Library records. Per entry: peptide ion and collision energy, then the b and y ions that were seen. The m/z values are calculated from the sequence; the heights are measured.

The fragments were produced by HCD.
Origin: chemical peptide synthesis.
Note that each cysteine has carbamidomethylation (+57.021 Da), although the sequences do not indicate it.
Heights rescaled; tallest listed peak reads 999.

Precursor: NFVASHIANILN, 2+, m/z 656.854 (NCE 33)
133.0608 | 360 y1
246.1448 | 220 y2
262.1186 | 350 b2
361.1870 | 240 b3
420.7218 | 40 b8++
432.2242 | 20 b4
477.7432 | 150 b9++
534.2853 | 40 b10++
656.3151 | 120 b6
657.3930 | 60 y6
769.3992 | 230 b7
840.4363 | 230 b8
952.5211 | 50 y9
954.4792 | 999 b9
1051.5895 | 60 y10
1067.5632 | 599 b10
1180.6473 | 40 b11

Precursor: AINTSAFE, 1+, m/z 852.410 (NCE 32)
148.0604 | 100 y1
185.1284 | 759 b2
295.1288 | 999 y2
299.1714 | 999 b3
400.2191 | 639 b4
453.1980 | 100 y4
487.2511 | 140 b5
558.2882 | 230 b6
705.3566 | 100 b7

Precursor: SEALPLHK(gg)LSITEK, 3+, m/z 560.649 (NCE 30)
147.1128 | 40 y1
217.0819 | 360 b2
276.1554 | 30 y2
288.1190 | 250 b3
377.2031 | 50 y3
401.2031 | 10 b4
490.2871 | 20 y4
535.3036 | 140 y8++
577.3192 | 40 y5
591.8457 | 40 y9++
640.3721 | 999 y10++
690.4033 | 50 y6
696.9141 | 220 y11++
732.4327 | 619 y12++
796.9540 | 30 y13++
932.5411 | 60 y7
1069.6000 | 50 y8
1182.6841 | 10 y9
1279.7368 | 30 y10

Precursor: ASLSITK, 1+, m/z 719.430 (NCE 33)
147.1128 | 298 y1
159.0764 | 164 b2
248.1605 | 999 y2
272.1605 | 194 b3
359.1925 | 850 b4
361.2445 | 358 y3
448.2766 | 552 y4
472.2766 | 75 b5
561.3607 | 179 y5
573.3243 | 89 b6
648.3926 | 104 y6